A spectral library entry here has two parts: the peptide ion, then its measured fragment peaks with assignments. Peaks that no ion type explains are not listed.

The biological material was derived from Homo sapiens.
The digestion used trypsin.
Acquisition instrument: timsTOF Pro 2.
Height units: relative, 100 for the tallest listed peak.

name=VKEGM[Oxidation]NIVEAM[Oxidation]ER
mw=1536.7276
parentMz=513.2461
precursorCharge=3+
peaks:
    304.165|4 y2+
    451.194|13 y3+
    458.236|15 y4-CH4SO+
    522.233|20 y4+
    561.274|10 b5+
    651.272|100 y5+
    658.287|6 b6-NH3+
    675.306|58 b6+
    686.345|58 y6-CH4SO+
    732.334|3 y6-H2O+
    750.348|87 y6+
    788.394|43 b7+
    863.420|8 y7+
    887.450|3 b8+
P(correct): 99%

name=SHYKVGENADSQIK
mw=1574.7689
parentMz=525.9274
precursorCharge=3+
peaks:
    225.095|86 b2+
    388.164|69 b3+
    401.193|61 b7++
    615.309|97 b5+
    661.337|95 y6+
    672.338|61 b6+
    715.336|53 b13++
    757.381|30 y7-H2O+
    961.447|37 y9+
    969.424|35 b9-NH3+
    1084.478|48 b10-NH3+
    1171.480|100 b11-NH3+
    1188.519|49 b11+
    1316.592|55 b12+
    1488.744|82 y13+
P(correct): 99%

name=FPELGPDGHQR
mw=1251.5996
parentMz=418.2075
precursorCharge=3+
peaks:
    355.177|15 y6++
    497.252|21 y4+
    612.280|7 y5+
    709.329|12 y6+
    766.359|100 y7+
    879.439|39 y8+
P(correct): 99%